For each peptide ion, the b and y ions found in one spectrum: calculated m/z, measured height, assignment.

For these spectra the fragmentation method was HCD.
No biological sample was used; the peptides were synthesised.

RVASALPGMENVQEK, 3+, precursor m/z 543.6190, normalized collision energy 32
1031.48 [26][y9] 934.43 [31][y8] 883.48 [2][b9] 877.41 [11][y7] 752.44 [15][b8] 746.37 [17][y6] 617.33 [13][y5] 598.37 [100][b6]
516.24 [89][y9++] 503.28 [5][y4] 485.28 [77][b5] 414.25 [3][b4] 404.21 [7][y3] 376.72 [2][b8++] 276.16 [6][y2] 147.11 [7][y1]

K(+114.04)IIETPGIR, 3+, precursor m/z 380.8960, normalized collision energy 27
699.40 [4][b5] 672.37 [23][y6] 598.36 [25][b4] 543.32 [19][y5] 469.31 [15][b3] 442.28 [100][y4] 356.23 [25][b2] 350.21 [2][b5++]
345.22 [34][y3] 288.20 [9][y2] 272.17 [2][y5++] 221.64 [49][y4++] 175.12 [13][y1]

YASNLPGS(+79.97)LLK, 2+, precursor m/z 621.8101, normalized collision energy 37
1008.51 [13][y9] 807.44 [11][y7] 694.35 [76][y6] 549.27 [17][b5] 436.18 [10][b4] 322.14 [20][b3] 260.20 [17][y2] 235.11 [100][b2]
147.11 [62][y1]

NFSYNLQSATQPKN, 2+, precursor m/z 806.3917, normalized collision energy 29
1350.66 [43][y12] 1263.63 [24][y11] 1100.57 [41][y10] 986.53 [28][y9] 873.44 [38][y8] 745.38 [41][y7] 658.35 [8][y6] 587.31 [9][y5]
486.27 [7][y4] 358.21 [100][y3] 349.15 [21][b3] 262.12 [52][b2] 261.16 [5][y2]

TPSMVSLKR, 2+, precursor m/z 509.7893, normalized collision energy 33
917.52 [9][y8] 820.47 [87][y7] 733.44 [38][y6] 602.40 [54][y5] 516.25 [4][b5] 503.33 [51][y4] 459.27 [100][y8++] 417.18 [6][b4]
416.30 [6][y3] 410.74 [20][y7++] 367.22 [5][y6++] 303.21 [4][y2] 301.70 [4][y5++] 286.14 [10][b3] 199.11 [29][b2] 175.12 [25][y1]

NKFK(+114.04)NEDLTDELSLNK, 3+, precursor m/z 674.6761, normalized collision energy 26
1390.67 [3][y12] 1204.60 [5][b9] 1147.58 [16][y10] 1103.55 [10][b8] 1032.56 [22][y9] 990.46 [19][b7] 954.49 [5][y15++] 919.47 [100][y8]
890.44 [26][y14++] 881.44 [10][b14++] 875.44 [10][b6] 824.89 [11][b13++] 818.43 [73][y7] 816.91 [5][y13++] 781.38 [9][b12++] 746.39 [4][b5]
724.84 [14][b11++] 703.40 [27][y6] 660.31 [13][b10++] 632.35 [13][b4] 602.80 [20][b9++] 574.36 [23][y5] 552.28 [24][b8++] 516.78 [3][y9++]
495.74 [23][b7++] 461.27 [34][y4] 460.24 [7][y8++] 438.22 [5][b6++] 409.72 [3][y7++] 390.21 [14][b3] 374.24 [7][y3] 373.70 [3][b5++]
316.68 [2][b4++] 261.16 [18][y2] 243.15 [18][b2] 147.11 [8][y1]

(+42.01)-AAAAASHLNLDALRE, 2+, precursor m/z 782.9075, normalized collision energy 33
1380.72 [5][y13] 1309.69 [21][y12] 1238.65 [36][y11] 1167.61 [50][y10] 1148.57 [3][b12] 1080.58 [35][y9] 1077.53 [7][b11] 962.51 [3][b10]
943.52 [53][y8] 849.42 [6][b9] 830.44 [53][y7] 735.38 [10][b8] 726.38 [12][y14++] 716.39 [11][y6] 709.38 [6][b14++] 690.87 [16][y13++]
655.35 [15][y12++] 622.29 [13][b7] 619.83 [14][y11++] 603.31 [14][y5] 584.31 [18][y10++] 540.79 [26][y9++] 488.28 [46][y4] 485.24 [9][b6]
417.25 [4][y3] 398.20 [27][b5] 327.17 [83][b4] 304.16 [8][y2] 256.13 [100][b3] 185.09 [53][b2] 148.06 [2][y1]